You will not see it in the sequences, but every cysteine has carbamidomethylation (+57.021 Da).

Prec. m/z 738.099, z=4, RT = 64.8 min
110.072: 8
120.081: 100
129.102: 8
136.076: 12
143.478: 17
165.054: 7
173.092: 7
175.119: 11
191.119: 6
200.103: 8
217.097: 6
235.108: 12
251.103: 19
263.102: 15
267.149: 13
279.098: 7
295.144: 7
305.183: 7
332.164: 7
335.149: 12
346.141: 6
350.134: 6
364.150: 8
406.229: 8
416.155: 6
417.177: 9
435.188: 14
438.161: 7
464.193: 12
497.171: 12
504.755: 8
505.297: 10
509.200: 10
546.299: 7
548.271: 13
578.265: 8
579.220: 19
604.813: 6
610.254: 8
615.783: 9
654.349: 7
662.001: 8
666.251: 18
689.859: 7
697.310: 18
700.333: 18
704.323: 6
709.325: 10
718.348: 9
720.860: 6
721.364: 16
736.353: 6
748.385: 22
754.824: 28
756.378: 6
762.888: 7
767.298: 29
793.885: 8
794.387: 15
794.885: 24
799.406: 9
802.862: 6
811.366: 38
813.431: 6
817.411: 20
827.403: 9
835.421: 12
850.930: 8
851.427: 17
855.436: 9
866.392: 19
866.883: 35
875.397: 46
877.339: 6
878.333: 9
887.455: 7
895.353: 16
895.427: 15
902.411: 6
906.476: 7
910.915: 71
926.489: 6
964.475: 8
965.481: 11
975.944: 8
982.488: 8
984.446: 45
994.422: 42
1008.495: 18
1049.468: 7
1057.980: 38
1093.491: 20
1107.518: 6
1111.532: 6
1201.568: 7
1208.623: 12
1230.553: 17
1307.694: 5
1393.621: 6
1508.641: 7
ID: FDTAISTVFFAQLDYHVVQTSDECR - high
Mods: only the fixed ones; Theoretical neutral mass: 2948.3651 Da; Matched intensity: 68%; Bond coverage: 22 of 24; From protein: Chromosome condensation protein dpy-27 (dpy-27, P48996); Protein positions: 637-661; Taxon: Caenorhabditis elegans; Precursor neutral mass: 2948.367 Da; Residues the ladder does not order: F1-D2, S6-T7
Assigned peaks: immonium H 110.07, immonium F 120.08, immonium Y 136.08, internal TA 173.09, y1 175.12, internal AQ 200.10, a2 235.11, internal DY-CO 251.10, b2 263.10, internal FF-CO 267.15, internal DY 279.10, internal FF 295.14, y2 335.15, b3-H2O 346.14, b3 364.15, internal DYH 416.16, b4-H2O 417.18, b4 435.19, y3 464.19, b5 548.27, y4 579.22, y10 2+ 615.78, y5 666.25, y11 2+ 697.31, b7-H2O 718.35, b7 736.35, y12 2+ 754.82, y6 767.30, y13-NH3 2+ 802.86, y13 2+ 811.37, b8-H2O 817.41, b8 835.42, y14-H2O 2+ 866.39, y14-NH3 2+ 866.88, y14 2+ 875.40, y7-H2O 877.34, y7-NH3 878.33, y7 895.35, y15-NH3 2+ 902.41, y15 2+ 910.92, b9-H2O 964.48, y16-NH3 2+ 975.94, b9 982.49, y16 2+ 984.45, y8 994.42, y17-NH3 2+ 1049.47, y17 2+ 1057.98, y9 1093.49, y18 2+ 1107.52, y20 2+ 1201.57, y10 1230.55, y11 1393.62, y12 1508.64
Further peaks fit a co-eluting peptide: GVRDYAMIVSLLM(ox)NEVTSAK (3+, m/z 738.38): y3 305.18, y4 406.23, y5 505.30, y7 748.39, y11 1208.62, y12 1307.69

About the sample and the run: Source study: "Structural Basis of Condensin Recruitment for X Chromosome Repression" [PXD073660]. Sample source (organism): Caenorhabditis elegans. Recorded for this sample: treatment: BS3 cross-linking; dose: 0.5 mM BS3; extract: in-gel trypsin digest of cross-linked bands. The protein sample was treated with trypsin for digestion. MS/MS acquired on Orbitrap Ascend.